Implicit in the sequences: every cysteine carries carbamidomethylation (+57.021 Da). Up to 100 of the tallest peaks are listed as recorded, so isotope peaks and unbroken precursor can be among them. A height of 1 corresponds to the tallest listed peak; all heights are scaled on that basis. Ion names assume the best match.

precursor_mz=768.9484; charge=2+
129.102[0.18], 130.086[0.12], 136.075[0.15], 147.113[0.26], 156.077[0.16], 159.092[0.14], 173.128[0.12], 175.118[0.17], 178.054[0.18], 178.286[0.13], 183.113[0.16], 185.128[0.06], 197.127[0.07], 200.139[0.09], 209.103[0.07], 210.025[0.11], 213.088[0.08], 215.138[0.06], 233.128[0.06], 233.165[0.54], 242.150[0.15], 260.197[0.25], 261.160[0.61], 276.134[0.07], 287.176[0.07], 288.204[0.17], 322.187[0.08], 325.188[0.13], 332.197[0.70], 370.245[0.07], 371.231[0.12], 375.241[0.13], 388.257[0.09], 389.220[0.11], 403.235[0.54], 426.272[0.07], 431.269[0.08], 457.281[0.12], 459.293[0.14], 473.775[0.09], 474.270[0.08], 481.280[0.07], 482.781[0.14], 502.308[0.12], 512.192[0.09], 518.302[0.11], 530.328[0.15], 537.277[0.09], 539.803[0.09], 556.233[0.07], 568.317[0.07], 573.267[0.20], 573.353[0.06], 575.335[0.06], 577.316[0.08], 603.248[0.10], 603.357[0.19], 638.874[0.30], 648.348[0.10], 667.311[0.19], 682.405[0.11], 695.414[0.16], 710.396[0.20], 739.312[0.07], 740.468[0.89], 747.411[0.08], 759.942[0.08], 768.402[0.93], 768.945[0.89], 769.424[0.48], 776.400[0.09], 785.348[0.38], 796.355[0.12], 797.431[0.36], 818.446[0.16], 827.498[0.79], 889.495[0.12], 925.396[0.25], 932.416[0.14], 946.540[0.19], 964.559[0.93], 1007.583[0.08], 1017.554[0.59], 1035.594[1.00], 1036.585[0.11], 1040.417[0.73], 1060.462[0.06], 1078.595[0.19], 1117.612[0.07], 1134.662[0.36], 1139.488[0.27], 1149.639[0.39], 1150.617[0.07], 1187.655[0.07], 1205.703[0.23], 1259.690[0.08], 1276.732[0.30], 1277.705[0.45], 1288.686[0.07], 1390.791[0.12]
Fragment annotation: {"129.10": "y1-H2O", "130.09": "y1-NH3", "147.11": "y1", "185.13": "internal-LA", "209.10": "internal-AH", "233.17": "a2", "242.15": "internal-QL", "260.20": "y2", "261.16": "b2", "332.20": "b3", "370.25": "y3-H2O", "371.23": "y3-NH3", "375.24": "a4", "388.26": "y3", "403.24": "b4", "459.29": "y4", "473.78": "y9-H2O²⁺", "474.27": "y9-NH3²⁺", "481.28": "internal-PLAAQ", "482.78": "y9²⁺", "502.31": "b5", "518.30": "y10²⁺", "530.33": "y5", "539.80": "b11²⁺", "603.36": "y12²⁺", "638.87": "y13²⁺", "682.41": "a7", "695.41": "y14²⁺", "710.40": "b7", "740.47": "y7", "759.94": "precursor-H2O²⁺", "768.95": "precursor²⁺", "797.43": "b8", "827.50": "y8", "946.54": "y9-H2O", "964.56": "y9", "1007.58": "b10", "1035.59": "y10", "1078.60": "b11", "1134.66": "y11", "1149.64": "b12", "1205.70": "y12", "1259.69": "b13-H2O", "1276.73": "y13", "1277.71": "b13", "1390.79": "b14"}
Top candidate: FLAAVAHSPLAAQLK
Confidence: high
Mods: none; Molecular formula: C72H117N19O18; Calculated monoisotopic mass: 1535.8824 Da; Precursor mass error: -0.1 ppm; Protein's organism: Mus musculus; Observed mass: 1535.882 Da

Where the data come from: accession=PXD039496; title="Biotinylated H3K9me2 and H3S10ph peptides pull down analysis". The biological source of the sample is Mus musculus. Enzyme: trypsin. These spectra were measured on Orbitrap Fusion Lumos. Fragment peaks have been charge-reduced to 1+ wherever their charge could be determined.